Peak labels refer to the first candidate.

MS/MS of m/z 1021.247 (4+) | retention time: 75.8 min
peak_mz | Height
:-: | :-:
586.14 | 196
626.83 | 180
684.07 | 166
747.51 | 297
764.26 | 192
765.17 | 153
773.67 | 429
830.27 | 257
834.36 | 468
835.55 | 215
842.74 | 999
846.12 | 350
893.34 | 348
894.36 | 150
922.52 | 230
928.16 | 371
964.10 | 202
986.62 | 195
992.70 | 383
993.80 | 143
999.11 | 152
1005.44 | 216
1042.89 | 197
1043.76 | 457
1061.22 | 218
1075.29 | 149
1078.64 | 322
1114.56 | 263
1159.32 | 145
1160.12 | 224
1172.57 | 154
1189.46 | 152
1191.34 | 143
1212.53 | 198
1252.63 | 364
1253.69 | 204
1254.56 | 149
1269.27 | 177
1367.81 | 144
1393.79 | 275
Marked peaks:
ion	m/z
y10(2+)	626.83
y11(2+)	684.07
b5	747.51
y6	764.26
b13(2+)	773.67
b6	834.36
b6 iso1	835.55
y14(2+)	842.74
y7	893.34
y7 iso1	894.36
y16(2+)	928.16
y8	992.70
y8 iso1	993.80
y18(2+)	999.11
b19(2+)	1078.64
b20(2+)	1114.56
y22(2+)	1212.53
y10	1252.63
y10 iso1	1253.69
Ranked matches: {"[+229.1629]-IADAFSPASVDNQLNAQLAAGNPGYNPYVEC[+57.0215]QDSVR picked at isotope +1": "medium, 75%", "[+229.1629]-IADAFSPASVDNQLNAQLAAGNPGYN[+0.9840]PYVEC[+57.0215]QDSVR": "very low, 10%", "anything else": "very low, 15%"}
The 1 Da shift has two readings: isotope or deamidation.
Source protein: Lipolysis-stimulated lipoprotein receptor (LSR, Q86X29)
Species: Homo sapiens

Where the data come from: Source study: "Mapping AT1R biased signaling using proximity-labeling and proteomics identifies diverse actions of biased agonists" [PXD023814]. Biological source: Homo sapiens. Recorded for this sample: material: cells (streptavidin-enriched proximity-labeled proteins); genotype: doxycycline-inducible AT1R-APEX overexpression; extract: biotin-streptavidin enrichment; method: TMT multiplexed labeling, Orbitrap. Proteolysis was carried out with trypsin. Fragmentation: CID. Low-resolution MS/MS; allow 0.5 m/z on fragment masses.